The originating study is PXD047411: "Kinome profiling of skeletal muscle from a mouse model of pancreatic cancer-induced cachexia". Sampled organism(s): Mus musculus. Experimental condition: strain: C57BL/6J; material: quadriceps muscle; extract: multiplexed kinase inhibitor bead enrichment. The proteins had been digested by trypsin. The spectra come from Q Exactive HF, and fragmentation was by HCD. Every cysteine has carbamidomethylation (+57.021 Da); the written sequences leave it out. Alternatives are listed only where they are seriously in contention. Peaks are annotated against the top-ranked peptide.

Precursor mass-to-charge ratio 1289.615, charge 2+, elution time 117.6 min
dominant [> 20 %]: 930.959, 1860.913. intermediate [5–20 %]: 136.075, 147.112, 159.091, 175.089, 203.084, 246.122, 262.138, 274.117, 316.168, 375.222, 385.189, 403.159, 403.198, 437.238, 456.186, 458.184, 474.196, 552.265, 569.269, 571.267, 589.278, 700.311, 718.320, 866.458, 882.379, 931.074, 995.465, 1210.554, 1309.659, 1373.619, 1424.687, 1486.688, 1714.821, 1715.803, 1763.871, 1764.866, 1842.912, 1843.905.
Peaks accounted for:
147.112  y1
262.138  y2
375.222  y3
866.458  y7
1309.659  y12
1424.687  y13
1763.871  y16
1860.913  y17
930.959  y17(2+)
203.084  b2
316.168  b3
403.198  b4
589.278  b5
718.320  b6
1842.912  y17-H2O
385.189  b4-H2O
571.267  b5-H2O
700.311  b6-H2O
175.089  a2
246.122  internal SW-CO
274.117  internal SW
403.159  internal SWE
437.238  internal EPPL
552.265  internal PPLED
136.075  immonium Y
159.091  immonium W
1764.866  y16 M+1
1843.905  y17-H2O M+1
Matches:
- AMLSWEPPLEDGGSEITNYIIDK, 99%
Chemical formula: C115H176N26O39S | Theoretical neutral mass: 2577.2309 Da | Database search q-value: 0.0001 | Measured neutral mass: 2577.215 Da